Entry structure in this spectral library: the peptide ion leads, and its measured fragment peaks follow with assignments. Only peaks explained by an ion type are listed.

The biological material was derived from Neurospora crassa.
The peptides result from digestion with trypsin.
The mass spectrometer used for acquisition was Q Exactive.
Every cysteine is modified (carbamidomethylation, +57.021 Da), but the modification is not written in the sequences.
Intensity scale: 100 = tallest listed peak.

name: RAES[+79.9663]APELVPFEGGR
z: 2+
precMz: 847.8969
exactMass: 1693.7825
x: [102.056, 112.088, 120.081, 141.103, 158.093, 169.097, 169.134, 175.119, 197.129, 289.160, 357.187, 426.210, 497.248, 645.301, 662.329, 723.342, 798.912, 935.498, 1100.571, 1171.620]
intensity: [6, 6, 39, 8, 6, 12, 4, 23, 5, 13, 7, 12, 7, 4, 9, 4, 100, 7, 7, 4]
annotation: ["imm E", "imm R-17", "imm F", "int AP-28", "y1-17", "int AP", "int VP-28", "y1", "int VP", "y3", "b3", "b4-98", "b5-98", "y6-17", "y6", "b7-98", "parent-98(2+)", "b9-98", "y10", "y11"]
How sure: 0.99